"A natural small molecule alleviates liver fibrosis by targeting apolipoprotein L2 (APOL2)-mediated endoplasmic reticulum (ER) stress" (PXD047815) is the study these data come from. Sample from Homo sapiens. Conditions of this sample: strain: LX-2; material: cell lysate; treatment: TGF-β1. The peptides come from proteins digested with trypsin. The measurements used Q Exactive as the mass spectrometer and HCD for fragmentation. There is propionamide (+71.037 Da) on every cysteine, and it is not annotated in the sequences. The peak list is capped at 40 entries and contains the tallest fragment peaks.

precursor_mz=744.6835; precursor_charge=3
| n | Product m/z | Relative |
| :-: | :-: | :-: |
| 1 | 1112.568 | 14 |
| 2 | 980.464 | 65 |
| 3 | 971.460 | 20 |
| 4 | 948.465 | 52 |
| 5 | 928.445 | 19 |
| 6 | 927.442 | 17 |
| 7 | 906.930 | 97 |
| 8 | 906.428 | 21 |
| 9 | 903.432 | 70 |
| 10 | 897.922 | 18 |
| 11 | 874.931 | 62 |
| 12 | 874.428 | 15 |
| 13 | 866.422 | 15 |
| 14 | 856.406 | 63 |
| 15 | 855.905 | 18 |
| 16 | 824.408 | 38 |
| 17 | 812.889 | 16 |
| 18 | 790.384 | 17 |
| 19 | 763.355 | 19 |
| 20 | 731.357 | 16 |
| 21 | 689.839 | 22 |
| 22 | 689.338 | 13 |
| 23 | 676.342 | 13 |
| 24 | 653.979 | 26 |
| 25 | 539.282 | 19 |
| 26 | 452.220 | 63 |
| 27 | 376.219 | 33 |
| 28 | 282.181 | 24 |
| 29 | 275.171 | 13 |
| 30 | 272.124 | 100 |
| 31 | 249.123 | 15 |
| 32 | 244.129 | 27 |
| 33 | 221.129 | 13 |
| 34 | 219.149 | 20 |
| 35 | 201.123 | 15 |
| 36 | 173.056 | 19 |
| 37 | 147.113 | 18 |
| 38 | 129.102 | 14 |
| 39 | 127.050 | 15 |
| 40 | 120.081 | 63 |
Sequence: VFTCSVM(ox)HEALHNHYTQK
P(correct): 0.98
Molecular formula: C97H146N28O29S2 | Explained intensity: 25% | Precursor neutral mass: 2231.029 Da | Peptide ends: one end was not made by the enzyme
Ion assignments: 147.113: y1+, 275.171: y2+, 376.219: y3+, 539.282: y4+, 676.342: y5+, 790.384: y6+, 927.442: y7+, 689.338: y11++, 855.905: y14++, 129.102: y1-H2O+, 219.149: a2+, 120.081: immonium F, 689.839: y11++ isotope, 928.445: y7+ isotope